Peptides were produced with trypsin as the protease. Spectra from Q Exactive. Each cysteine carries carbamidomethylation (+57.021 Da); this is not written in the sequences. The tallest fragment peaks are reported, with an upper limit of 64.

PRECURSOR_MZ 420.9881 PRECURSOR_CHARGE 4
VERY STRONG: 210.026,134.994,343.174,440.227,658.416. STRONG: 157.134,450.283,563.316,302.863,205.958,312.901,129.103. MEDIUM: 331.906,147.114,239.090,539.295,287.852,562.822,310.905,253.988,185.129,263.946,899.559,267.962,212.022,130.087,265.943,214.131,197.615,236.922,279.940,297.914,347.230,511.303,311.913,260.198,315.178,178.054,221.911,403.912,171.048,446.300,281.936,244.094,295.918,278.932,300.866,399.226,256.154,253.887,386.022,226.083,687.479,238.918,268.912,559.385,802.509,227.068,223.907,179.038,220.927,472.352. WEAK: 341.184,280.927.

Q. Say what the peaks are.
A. 147.114 is y1 +K, 260.198 is y2 +L, 347.230 is y3 +S, 446.300 is y4 +V, 559.385 is y5 +I, 687.479 is y6 +K, 802.509 is y7 +D, 899.559 is y8 +P, 450.283 is y8^2, 214.131 is b2 +RG, 343.174 is b3 +E, 440.227 is b4 +P, 539.295 is b5 +V, 129.103 is y1-18, 130.087 is y1-17, 562.822 is y10-18^2, 563.316 is y10-17^2, 315.178 is a3, 511.303 is a5, 341.184 is int. PDK

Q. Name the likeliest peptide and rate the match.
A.
#1 RGEPVQDPDKIVSLK 0.99

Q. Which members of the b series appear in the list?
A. b2, b3, b4 and b5.